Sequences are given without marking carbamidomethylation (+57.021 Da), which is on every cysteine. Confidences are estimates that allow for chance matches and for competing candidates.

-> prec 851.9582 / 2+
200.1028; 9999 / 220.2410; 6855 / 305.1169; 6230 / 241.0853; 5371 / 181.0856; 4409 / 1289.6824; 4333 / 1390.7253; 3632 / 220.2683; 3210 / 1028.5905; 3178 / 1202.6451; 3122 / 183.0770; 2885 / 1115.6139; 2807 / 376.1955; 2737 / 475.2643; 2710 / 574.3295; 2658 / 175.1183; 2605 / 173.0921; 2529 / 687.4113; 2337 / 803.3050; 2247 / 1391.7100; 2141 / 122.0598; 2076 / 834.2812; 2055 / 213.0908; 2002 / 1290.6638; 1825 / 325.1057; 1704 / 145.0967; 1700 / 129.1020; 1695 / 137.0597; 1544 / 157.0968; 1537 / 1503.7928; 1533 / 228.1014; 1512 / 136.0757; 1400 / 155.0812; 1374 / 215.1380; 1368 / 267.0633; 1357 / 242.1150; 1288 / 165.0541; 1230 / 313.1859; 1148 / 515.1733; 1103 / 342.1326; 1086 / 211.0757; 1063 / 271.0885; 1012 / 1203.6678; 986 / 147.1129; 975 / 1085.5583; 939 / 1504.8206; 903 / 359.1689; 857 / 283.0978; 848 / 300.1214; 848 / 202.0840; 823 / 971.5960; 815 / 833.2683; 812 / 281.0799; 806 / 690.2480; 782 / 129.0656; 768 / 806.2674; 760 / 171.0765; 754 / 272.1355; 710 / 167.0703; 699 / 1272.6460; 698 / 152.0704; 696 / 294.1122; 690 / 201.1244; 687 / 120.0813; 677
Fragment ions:
| m/z | ion |
|---|---|
| 175.1183 | y1 +R |
| 376.1955 | y3 +SN |
| 475.2643 | y4 +V |
| 574.3295 | y5 +V |
| 687.4113 | y6 +I |
| 1028.5905 | y10 |
| 1115.6139 | y11 +S |
| 1202.6451 | y12 +S |
| 1289.6824 | y13 +S |
| 1390.7253 | y14 +T |
| 1503.7928 | y15 +L |
| 200.1028 | b2 +AQ |
| 313.1859 | b3 +L |
| 272.1355 | y2-NH3 |
| 359.1689 | y3-NH3 |
| 1272.6460 | y13-NH3 |
| 183.0770 | b2-NH3 |
| 202.0840 | internal SGG |
Peptide: AQLTSSSGGNIIVVSNR
Probability correct: 99%
PTMs: none; Monoisotopic mass: 1701.9010 Da; Protein match: Alpha,alpha-trehalose-phosphate synthase [UDP-forming] 56 kDa subunit (TPS1, Q00764); Observed mass: 1701.902 Da; Order not shown by the fragments: A1-Q2, G8-I11, S15-N16

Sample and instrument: Source species: Saccharomyces cerevisiae. Recorded for this sample: strain: BY4741; material: anti-HA immunoprecipitate of cell lysate; genotype: wild type; treatment: anti-HA immunoprecipitation; medium: YPD; extract: in-gel tryptic digest. The peptides come from proteins digested with trypsin. The instrument was Q Exactive HF, and the fragmentation method was HCD.